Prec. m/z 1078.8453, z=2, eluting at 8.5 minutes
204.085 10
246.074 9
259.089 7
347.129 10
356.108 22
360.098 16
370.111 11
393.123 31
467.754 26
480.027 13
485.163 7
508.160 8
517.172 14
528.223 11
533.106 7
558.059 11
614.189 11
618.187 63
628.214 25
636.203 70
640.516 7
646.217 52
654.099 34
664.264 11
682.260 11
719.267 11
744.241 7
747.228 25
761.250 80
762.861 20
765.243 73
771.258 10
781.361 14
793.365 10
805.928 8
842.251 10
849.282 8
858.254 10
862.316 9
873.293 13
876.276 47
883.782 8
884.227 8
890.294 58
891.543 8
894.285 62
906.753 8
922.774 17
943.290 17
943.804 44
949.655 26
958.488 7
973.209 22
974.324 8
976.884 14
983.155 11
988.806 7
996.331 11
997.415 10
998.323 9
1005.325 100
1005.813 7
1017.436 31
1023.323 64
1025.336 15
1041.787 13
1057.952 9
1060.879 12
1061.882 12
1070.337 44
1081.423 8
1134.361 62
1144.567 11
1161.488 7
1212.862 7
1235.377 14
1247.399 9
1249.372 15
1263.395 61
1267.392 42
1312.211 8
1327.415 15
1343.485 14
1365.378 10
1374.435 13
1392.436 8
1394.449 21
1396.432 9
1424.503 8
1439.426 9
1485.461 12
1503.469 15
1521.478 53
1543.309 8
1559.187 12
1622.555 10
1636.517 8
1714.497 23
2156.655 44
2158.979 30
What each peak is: y5 (636.203); y6 +E (765.243); y7 +E (894.285); y8 +E (1023.323); y10 +DE (1267.392); y11 +E (1396.432); b2 +EE (259.089); b4 +EE (517.172); b5 +E (646.217); b6 +D (761.250); b7 +E (890.294); b8 +D (1005.325); b9 +E (1134.361); b10 +E (1263.395); b11 +E (1392.436); b12 +E (1521.478); b13 +D (1636.517); y5-H2O (618.187); y6-H2O (747.228); y7-H2O (876.276); y10-H2O (1249.372); b5-H2O (628.214); b11-H2O (1374.435); b12-H2O (1503.469); prec-NH3++ (1070.337)
Candidate: EEEEEDEDEEEEDEDEE (secure)
Elemental formula: C81H113N17O52
Monoisotopic mass: 2155.6720 Da
Error: +1.9 ppm
Bonds covered: 11 of 16
Measured neutral mass: 2155.676 Da
Cleavage: one end was not made by the enzyme
Order not shown by the fragments: E14-E17

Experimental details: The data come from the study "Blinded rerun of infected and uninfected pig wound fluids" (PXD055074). The sample was obtained from Sus scrofa domesticus. Conditions of this sample: material: wound fluid from dressing; time: 24 hours post infection (day 1); extract: endogenous peptides (30 kDa filtrate). The proteins had been digested by trypsin. These spectra were measured on timsTOF HT.